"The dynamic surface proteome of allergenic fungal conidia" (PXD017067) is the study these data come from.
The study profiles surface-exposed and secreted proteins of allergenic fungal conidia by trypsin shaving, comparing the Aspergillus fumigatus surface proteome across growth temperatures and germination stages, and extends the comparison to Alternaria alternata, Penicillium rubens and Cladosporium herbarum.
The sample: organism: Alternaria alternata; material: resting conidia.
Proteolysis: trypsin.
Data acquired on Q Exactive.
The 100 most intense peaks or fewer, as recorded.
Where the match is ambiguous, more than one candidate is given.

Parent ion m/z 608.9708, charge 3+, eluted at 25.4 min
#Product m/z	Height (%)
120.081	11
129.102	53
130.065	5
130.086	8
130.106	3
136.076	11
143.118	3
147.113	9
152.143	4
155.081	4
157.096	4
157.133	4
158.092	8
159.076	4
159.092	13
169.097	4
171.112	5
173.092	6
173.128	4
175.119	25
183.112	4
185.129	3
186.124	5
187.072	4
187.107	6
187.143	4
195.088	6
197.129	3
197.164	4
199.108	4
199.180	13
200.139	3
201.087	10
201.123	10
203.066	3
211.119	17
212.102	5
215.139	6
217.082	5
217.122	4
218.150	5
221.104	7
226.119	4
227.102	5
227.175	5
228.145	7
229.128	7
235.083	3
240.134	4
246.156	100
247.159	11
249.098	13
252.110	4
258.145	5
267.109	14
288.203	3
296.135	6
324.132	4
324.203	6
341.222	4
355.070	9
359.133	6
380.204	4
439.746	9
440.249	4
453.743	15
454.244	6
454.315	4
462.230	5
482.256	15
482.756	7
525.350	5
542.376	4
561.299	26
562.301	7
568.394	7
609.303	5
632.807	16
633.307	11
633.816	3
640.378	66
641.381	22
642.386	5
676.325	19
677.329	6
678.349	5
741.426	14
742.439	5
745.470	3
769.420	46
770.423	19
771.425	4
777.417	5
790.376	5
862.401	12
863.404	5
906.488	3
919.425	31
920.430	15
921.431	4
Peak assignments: 175.119 -> y1 +R, 246.156 -> y2 +A, 462.230 -> y4 +TD, 561.299 -> y5 +V, 676.325 -> y6 +D, 862.401 -> y7 +W, 919.425 -> y8 +G, 228.145 -> b2 +AR, 454.315 -> b4 +IL, 525.350 -> b5 +A, 640.378 -> b6 +D, 769.420 -> b7 +E, 453.743 -> b8²⁺ +H, 482.256 -> b9²⁺ +G, 632.807 -> b11²⁺ +WD, 790.376 -> b14²⁺ +VTD, 158.092 -> y1-NH3, 229.128 -> y2-NH3, 211.119 -> b2-NH3, 324.203 -> b3-NH3, 741.426 -> a7, 157.133 -> int(LA-CO), 159.076 -> int(AD-CO), 173.128 -> int(VT-CO), 183.112 -> int(VT-H2O), 185.129 -> int(LA), 187.072 -> int(AD), 195.088 -> int(HG), 199.180 -> int(IL-CO), 201.123 -> int(VT), 217.082 -> int(TD), 227.175 -> int(IL), 249.098 -> int(EH-H2O), 267.109 -> int(EH), 324.132 -> int(EHG), 359.133 -> int(GWD), 159.092 -> imm(W), 247.159 -> y2 13C, 454.244 -> b8²⁺ 13C, 482.756 -> b9²⁺ 13C, 562.301 -> y5 13C, 633.307 -> b11²⁺ 13C, 641.381 -> b6 13C, 642.386 -> b6 13C2, 677.329 -> y6 13C, 770.423 -> b7 13C, 771.425 -> b7 13C2, 863.404 -> y7 13C, 920.430 -> y8 13C, 921.431 -> y8 13C2
Candidate peptides: {"ARILADEHGWDVTDAR": "high"}
Mods: none
Formula: C78H121N25O26
Theoretical neutral mass: 1823.8915 Da
Precursor error: -0.5 ppm
Explained intensity: 69%
Backbone bonds with an ion: 12 of 15
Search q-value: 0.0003
Measured neutral mass: 1823.891 Da
Residues the ladder does not order: A1-R2, T13-D14